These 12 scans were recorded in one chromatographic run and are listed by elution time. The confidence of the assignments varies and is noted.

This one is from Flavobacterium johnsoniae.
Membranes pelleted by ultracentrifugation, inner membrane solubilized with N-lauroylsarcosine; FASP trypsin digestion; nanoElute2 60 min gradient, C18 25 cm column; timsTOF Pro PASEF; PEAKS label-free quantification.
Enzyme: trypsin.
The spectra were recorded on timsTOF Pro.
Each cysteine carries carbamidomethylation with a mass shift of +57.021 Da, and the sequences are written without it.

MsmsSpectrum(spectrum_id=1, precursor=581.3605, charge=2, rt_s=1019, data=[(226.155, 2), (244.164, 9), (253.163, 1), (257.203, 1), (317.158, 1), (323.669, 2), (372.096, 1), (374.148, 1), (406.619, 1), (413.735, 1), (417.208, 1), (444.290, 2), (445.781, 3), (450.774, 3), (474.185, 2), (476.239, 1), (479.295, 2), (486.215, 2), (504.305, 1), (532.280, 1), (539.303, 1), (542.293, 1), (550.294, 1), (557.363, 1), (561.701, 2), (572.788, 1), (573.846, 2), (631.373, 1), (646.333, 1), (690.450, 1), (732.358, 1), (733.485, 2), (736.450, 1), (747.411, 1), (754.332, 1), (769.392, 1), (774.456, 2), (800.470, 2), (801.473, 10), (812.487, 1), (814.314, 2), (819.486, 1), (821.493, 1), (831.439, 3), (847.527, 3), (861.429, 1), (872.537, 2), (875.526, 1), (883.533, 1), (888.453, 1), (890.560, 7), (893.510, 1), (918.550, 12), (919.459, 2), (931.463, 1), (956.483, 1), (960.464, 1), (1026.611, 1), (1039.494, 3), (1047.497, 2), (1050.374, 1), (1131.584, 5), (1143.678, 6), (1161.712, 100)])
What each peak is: no ion series assigned
Candidate: unknown
Neutral mass: 1160.706 Da

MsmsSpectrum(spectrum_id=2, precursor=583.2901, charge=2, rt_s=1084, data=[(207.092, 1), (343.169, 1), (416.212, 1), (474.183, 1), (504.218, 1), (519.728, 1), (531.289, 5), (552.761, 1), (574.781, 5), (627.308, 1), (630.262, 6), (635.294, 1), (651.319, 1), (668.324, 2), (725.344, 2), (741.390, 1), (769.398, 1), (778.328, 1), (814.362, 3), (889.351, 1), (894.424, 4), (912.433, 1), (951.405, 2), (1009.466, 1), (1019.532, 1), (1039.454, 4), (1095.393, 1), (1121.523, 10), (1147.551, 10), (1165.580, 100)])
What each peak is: p = 1165.58 | p-NH3(2+) = 574.78 | y5 = 531.29 | b8 = 894.42 | y9 = 1009.47 | b5 = 635.29
Candidate: RAMFETGTPR 65%
Neutral mass: 1164.566 Da

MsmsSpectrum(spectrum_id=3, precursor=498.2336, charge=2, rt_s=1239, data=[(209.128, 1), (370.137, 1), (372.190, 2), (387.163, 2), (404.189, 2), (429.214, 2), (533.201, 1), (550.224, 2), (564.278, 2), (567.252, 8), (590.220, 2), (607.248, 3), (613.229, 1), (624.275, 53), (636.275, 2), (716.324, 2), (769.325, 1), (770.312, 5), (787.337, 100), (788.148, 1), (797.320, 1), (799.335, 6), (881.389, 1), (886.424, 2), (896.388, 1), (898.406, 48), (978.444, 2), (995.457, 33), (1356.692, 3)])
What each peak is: y5 = 624.28 | p = 995.46 | y4 = 567.25 | y5-NH3 = 607.25 | y3 = 404.19 | b4 = 429.21 | y3-NH3 = 387.16 | b3 = 372.19 | y4-NH3 = 550.22
Candidate: [Gln->pyro-Glu]-QFIGYPCK 55%
Neutral mass: 994.453 Da

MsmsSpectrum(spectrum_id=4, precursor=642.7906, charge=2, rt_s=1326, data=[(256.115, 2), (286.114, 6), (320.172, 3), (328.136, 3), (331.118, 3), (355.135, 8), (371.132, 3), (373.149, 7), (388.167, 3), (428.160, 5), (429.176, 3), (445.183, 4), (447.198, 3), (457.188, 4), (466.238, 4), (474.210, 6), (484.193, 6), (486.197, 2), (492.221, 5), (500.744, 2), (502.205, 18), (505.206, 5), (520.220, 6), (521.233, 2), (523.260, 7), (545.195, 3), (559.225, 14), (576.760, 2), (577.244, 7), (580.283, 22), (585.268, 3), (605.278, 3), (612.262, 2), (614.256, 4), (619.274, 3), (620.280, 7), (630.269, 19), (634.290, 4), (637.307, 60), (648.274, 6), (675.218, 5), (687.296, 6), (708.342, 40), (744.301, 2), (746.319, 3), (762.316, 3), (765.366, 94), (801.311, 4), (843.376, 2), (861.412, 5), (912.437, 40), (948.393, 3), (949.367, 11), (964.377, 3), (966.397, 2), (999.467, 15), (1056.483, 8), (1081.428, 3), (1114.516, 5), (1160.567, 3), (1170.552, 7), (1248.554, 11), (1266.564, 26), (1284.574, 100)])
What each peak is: no ion series assigned
Candidate: unknown
Neutral mass: 1283.567 Da

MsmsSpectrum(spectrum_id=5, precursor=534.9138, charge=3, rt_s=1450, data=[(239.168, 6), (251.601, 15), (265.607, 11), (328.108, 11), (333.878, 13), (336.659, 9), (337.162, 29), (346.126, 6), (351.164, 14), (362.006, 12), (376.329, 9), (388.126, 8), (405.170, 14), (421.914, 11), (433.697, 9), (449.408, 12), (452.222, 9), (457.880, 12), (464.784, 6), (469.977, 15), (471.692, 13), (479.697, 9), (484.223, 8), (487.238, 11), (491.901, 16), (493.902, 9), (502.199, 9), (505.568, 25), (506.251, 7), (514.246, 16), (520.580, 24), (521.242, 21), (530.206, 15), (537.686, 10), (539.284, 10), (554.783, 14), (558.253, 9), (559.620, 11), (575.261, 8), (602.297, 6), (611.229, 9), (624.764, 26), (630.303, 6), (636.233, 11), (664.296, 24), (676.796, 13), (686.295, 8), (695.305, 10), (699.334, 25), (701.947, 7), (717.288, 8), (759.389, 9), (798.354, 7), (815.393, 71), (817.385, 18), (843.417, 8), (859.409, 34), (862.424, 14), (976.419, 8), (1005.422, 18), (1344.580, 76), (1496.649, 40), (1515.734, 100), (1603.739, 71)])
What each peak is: no ion series assigned
Candidate: unidentified
Neutral mass: 1601.720 Da

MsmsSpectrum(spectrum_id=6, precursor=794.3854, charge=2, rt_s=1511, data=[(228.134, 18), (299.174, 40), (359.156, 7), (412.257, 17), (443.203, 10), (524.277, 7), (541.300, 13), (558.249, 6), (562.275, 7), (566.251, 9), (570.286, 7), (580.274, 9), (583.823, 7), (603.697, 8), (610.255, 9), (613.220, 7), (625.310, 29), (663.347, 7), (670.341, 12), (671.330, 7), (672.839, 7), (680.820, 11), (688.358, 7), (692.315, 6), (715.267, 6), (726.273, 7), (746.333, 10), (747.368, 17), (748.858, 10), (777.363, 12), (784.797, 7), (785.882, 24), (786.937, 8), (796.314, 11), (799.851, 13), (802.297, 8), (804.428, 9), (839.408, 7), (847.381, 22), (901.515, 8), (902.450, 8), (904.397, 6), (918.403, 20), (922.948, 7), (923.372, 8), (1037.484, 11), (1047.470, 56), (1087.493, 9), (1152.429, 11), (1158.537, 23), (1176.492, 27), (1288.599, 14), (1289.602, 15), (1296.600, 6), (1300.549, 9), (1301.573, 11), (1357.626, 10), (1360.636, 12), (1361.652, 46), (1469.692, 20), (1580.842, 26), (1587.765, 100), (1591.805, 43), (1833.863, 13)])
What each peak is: no ion series assigned
Candidate: no peptide assigned
Neutral mass: 1586.756 Da
Some peaks fit a peptide that may have been co-isolated: VQALEEANNDLENK/2 at m/z 793.88, with b2 = 228.13 | b3 = 299.17 | b4 = 412.26 | b5 = 541.30 | b6 = 670.34 | y11 = 1288.60

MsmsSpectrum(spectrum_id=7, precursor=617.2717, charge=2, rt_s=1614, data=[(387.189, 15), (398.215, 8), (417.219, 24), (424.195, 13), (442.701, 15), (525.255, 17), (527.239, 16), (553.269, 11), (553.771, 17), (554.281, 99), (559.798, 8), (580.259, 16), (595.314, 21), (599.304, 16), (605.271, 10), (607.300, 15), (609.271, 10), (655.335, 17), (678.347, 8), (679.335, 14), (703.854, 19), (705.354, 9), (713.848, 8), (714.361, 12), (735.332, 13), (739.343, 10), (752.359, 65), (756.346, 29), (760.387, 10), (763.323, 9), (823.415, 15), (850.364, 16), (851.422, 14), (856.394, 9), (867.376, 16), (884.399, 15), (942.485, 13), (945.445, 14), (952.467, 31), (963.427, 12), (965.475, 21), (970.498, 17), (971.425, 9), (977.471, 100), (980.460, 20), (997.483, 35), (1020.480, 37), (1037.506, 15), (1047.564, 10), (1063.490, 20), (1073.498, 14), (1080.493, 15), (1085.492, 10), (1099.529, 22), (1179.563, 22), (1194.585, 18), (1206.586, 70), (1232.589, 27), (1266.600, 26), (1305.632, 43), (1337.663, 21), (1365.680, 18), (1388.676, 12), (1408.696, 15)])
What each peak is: no ion series assigned
Candidate: unidentified
Neutral mass: 1232.529 Da

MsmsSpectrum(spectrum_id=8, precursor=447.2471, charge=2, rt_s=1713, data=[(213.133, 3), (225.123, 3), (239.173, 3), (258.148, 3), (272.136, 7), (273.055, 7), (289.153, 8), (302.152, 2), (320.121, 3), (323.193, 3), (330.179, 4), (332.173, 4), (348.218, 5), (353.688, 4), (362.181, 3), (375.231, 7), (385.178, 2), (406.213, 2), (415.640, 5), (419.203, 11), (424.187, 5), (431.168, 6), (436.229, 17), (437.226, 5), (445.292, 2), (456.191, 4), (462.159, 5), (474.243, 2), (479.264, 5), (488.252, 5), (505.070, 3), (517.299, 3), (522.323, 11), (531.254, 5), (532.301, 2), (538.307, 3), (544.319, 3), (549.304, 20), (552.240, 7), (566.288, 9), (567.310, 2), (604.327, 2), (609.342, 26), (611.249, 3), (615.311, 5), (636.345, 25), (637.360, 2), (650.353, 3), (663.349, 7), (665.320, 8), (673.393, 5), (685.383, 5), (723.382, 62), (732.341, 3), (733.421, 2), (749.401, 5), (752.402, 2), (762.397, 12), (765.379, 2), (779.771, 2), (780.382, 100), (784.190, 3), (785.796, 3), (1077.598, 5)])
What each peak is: y7 = 723.38 | y6 = 636.35 | y5 = 549.30 | y4 = 436.23 | y8-H2O = 762.40 | y4-NH3 = 419.20 | y3-NH3 = 272.14 | b3 = 258.15
Candidate: IGSSIFGGR 75%
Neutral mass: 892.480 Da

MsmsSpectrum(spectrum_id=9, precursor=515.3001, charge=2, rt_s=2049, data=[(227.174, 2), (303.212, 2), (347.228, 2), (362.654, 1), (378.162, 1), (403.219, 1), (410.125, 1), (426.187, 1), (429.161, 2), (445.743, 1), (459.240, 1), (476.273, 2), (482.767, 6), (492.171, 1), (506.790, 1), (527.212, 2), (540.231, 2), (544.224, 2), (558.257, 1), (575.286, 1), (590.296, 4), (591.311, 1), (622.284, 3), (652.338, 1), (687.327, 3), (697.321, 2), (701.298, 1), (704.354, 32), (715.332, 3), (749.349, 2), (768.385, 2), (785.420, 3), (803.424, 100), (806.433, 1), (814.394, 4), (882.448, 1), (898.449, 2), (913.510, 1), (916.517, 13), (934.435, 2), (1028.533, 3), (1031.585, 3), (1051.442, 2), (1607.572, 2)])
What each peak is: no ion series assigned
Candidate: unknown
Neutral mass: 1028.586 Da

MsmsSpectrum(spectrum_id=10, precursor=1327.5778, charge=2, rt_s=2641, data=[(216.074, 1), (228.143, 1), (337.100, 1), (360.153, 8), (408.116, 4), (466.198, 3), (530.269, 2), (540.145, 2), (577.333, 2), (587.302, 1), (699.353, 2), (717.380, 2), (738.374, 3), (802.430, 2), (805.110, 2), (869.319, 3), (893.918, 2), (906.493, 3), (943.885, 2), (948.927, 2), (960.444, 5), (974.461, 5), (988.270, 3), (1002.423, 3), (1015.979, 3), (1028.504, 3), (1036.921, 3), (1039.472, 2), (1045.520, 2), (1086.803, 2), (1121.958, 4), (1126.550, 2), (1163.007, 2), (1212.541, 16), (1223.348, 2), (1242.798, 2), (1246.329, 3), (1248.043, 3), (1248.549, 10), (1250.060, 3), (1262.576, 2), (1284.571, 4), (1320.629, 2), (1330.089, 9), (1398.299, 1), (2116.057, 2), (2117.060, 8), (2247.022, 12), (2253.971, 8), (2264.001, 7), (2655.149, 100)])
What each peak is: no ion series assigned
Candidate: no confident match
Neutral mass: 2653.141 Da

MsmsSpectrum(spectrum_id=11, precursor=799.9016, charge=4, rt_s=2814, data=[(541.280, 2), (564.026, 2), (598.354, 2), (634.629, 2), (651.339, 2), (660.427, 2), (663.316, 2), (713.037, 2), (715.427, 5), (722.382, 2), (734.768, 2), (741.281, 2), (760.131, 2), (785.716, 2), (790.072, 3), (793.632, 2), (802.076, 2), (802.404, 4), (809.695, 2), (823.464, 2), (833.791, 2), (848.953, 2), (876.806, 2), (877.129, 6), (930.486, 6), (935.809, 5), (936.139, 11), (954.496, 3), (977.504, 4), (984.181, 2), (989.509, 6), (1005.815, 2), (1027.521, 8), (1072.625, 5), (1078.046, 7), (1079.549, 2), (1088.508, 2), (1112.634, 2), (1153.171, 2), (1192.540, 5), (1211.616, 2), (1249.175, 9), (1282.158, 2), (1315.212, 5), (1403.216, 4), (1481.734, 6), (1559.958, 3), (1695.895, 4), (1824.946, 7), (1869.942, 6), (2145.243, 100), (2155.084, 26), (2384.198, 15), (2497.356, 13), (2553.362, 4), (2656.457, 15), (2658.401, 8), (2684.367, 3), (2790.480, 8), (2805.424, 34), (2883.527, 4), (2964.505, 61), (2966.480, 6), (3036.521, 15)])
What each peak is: no ion series assigned
Candidate: unassigned
Neutral mass: 3195.577 Da

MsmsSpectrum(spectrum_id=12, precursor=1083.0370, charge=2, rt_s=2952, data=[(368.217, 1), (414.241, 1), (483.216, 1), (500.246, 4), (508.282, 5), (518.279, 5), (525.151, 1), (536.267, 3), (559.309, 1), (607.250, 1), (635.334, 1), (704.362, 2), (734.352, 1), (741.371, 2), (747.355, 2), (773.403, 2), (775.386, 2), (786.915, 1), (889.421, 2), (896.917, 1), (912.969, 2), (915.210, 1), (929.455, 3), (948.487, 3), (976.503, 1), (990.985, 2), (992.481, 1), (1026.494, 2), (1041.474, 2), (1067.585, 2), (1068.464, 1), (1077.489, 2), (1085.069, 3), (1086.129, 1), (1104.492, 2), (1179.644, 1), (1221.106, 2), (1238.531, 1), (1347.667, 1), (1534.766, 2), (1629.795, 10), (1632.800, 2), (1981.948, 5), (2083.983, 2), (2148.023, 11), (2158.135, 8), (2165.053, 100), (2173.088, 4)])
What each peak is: p = 2165.05 | y14 = 1629.80 | b9-H2O = 929.46 | b5 = 536.27 | y18(2+) = 1026.49 | b7 = 747.36 | y17(2+) = 990.99 | y15(2+) = 896.92
Candidate: IATSYPNTVNEYFNSFGLK 65%
Neutral mass: 2164.059 Da